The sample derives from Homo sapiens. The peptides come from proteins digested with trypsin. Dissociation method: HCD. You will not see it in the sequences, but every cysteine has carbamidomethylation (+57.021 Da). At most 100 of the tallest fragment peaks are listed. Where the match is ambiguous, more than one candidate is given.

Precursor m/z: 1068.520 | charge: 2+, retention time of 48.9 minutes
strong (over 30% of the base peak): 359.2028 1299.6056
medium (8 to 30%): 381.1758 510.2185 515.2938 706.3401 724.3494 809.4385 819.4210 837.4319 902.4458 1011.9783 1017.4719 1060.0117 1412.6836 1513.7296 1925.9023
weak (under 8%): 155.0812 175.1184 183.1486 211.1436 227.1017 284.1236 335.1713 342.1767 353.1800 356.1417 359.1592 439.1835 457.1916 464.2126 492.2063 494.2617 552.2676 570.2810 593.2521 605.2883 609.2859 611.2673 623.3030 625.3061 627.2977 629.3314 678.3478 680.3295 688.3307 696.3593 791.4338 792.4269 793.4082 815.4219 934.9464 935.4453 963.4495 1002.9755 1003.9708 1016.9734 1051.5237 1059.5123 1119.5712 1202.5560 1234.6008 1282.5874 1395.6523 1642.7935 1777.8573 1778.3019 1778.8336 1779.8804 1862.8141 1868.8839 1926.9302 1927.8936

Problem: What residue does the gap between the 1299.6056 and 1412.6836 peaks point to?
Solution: Between the peaks lies a gap of 113.0780, matching leucine or isoleucine (L/I), for which the residue mass is 113.0841.

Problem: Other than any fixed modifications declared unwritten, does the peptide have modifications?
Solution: The answer is no.

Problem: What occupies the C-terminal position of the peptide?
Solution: Arginine, i.e. R.

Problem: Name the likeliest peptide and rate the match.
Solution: LPGPEETLPGQDSWNGVPSR
How sure: confident

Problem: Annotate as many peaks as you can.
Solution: 155.0812 int PG; 175.1184 y1; 183.1486 a2; 211.1436 b2; 227.1017 int PE; 284.1236 int GPE; 342.1767 y3-NH3; 359.2028 y3; 381.1758 int PGPE; 457.1916 int PEET; 494.2617 b5; 510.2185 int PGPEE; 515.2938 y5; 605.2883 b6-H2O; 611.2673 int PGPEET; 623.3030 b6; 629.3314 y6; 696.3593 a7; 706.3401 b7-H2O; 724.3494 b7; 809.4385 a8; 815.4219 y7; 819.4210 b8-H2O; 837.4319 b8; 902.4458 y8; 934.9464 y17++; 935.4453 y17++ M+1; 963.4495 y18++; 1002.9755 y19-H2O++; 1011.9783 y19++; 1017.4719 y9; 1059.5123 precursor-H2O++; 1060.0117 precursor-NH3++; 1119.5712 b11; 1202.5560 y11; 1234.6008 b12; 1282.5874 y12-NH3; 1299.6056 y12; 1395.6523 y13-NH3; 1412.6836 y13; 1513.7296 y14; 1642.7935 y15; 1777.8573 b17; 1868.8839 y17; 1925.9023 y18

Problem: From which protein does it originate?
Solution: Mitochondrial disaggregase (CLPB, Q9H078), residues 91 to 110.

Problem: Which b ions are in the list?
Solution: b2, b5, b6, b7, b8, b11, b12 and b17.

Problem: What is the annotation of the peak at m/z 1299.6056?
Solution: Peak at m/z 1299.6056, assigned y12: the last 12 residues (PGQDSWNGVPSR), charge 1+.